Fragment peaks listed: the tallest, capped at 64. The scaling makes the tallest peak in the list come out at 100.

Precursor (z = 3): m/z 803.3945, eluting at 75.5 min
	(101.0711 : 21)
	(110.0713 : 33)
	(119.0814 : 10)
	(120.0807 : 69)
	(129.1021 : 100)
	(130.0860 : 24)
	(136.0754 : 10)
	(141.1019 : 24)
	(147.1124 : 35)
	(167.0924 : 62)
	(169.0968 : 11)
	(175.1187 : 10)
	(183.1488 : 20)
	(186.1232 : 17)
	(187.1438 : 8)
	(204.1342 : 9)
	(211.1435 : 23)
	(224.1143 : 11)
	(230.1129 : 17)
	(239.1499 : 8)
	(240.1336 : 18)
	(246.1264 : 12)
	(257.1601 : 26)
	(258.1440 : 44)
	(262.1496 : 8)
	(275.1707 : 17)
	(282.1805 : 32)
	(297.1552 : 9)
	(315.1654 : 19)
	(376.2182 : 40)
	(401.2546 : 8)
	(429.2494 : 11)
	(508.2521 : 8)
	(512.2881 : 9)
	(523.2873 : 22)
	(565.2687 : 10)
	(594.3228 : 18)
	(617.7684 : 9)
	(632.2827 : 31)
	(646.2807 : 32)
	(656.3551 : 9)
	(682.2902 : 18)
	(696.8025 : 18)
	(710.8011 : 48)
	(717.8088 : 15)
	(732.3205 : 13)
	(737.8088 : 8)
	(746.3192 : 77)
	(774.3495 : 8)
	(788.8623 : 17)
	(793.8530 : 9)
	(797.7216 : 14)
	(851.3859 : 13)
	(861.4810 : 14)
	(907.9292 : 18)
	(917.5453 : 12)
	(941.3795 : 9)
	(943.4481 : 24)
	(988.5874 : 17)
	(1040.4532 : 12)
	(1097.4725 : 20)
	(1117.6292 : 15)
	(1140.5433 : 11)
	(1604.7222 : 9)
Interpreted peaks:
129.1021 → y1-H2O
746.3192 → b13²⁺
120.0807 → Imm-F
710.8011 → b12²⁺
258.1440 → y2-NH3
376.2182 → y3
147.1124 → y1
110.0713 → Imm-H
282.1805 → internal ALP
646.2807 → b11²⁺
257.1601 → y2-H2O
943.4481 → b17²⁺
130.0860 → y1-NH3
211.1435 → internal LP
523.2873 → y4
101.0711 → Imm-Q
183.1488 → internal LP-CO
1097.4725 → b10
315.1654 → b3
907.9292 → b16²⁺
594.3228 → y5
230.1129 → internal TQ
186.1232 → b2
275.1707 → y2
988.5874 → y9
1117.6292 → y10
797.7216 → precursor-NH3³⁺
851.3859 → b15²⁺
917.5453 → y8
1040.4532 → b9
169.0968 → b2-NH3
1140.5433 → y20²⁺
429.2494 → internal PLAF
1604.7222 → b14
297.1552 → b3-H2O
793.8530 → b14-H2O²⁺
941.3795 → b8
656.3551 → y11²⁺
262.1496 → y4²⁺
737.8088 → b13-NH3²⁺
508.2521 → internal H[Carbamidomethyl]EAL
Ranking:
- KGETFSC[Carbamidomethyl]MVGH[Carbamidomethyl]EALPLAFTQK (prob. 90%)
Molecular formula: C106H166N28O32S2 | Monoisotopic mass: 2407.1664 Da | Backbone bonds with an ion: 16 of 20 | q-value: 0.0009 | Precursor neutral mass: 2407.162 Da | Order not shown by the fragments: T4-M8

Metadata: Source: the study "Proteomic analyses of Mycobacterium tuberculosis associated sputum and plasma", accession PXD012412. Species in the dataset: Mycobacterium tuberculosis and Homo sapiens. Sample conditions: extract: FASP tryptic digest. Digestion: trypsin. The measurements used Q Exactive as the mass spectrometer and HCD for fragmentation.